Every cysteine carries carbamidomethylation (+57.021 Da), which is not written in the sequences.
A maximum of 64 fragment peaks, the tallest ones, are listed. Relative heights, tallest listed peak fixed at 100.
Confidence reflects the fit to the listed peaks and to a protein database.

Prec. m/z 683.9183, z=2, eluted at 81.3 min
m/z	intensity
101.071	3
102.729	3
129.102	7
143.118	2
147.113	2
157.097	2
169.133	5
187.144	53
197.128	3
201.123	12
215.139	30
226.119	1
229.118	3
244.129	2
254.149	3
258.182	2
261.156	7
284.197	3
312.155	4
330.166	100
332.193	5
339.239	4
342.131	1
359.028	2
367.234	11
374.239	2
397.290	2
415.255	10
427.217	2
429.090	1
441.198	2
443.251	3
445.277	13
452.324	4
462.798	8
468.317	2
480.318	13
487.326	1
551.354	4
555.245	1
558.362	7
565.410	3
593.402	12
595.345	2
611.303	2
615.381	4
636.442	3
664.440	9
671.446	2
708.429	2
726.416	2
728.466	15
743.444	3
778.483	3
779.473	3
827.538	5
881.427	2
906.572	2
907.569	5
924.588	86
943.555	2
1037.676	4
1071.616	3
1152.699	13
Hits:
1. TLDIPVGLILANK (0.99)
Calculated monoisotopic mass: 1365.8232 Da; From protein: Sialic acid-specific 9-O-acetylesterase (PBR_0354, D8DY05); Neutral mass: 1365.822 Da; Order not shown by the fragments: T1-L2
Annotated peaks:
147.113 → y1
261.156 → y2
332.193 → y3
445.277 → y4
558.362 → y5
671.446 → y6
728.466 → y7
827.538 → y8
924.588 → y9
462.798 → y9(2+)
1037.676 → y10
1152.699 → y11
215.139 → b2
330.166 → b3
443.251 → b4
129.102 → y1-H2O
244.129 → y2-NH3
907.569 → y9-NH3
197.128 → b2-H2O
312.155 → b3-H2O
187.144 → a2
415.255 → a4
157.097 → VG internal
201.123 → LD-CO internal
229.118 → LD internal
254.149 → PVG internal
284.197 → GLI internal
367.234 → IPVG internal
480.318 → PVGLI internal
593.402 → PVGLIL internal

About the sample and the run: The biological source of the sample is Segatella baroniae B14. Recorded for this sample: strain: B14; material: cells; medium: M2-B. Cleavage enzyme: trypsin. Recorded with HCD fragmentation (instrument: Q Exactive HF).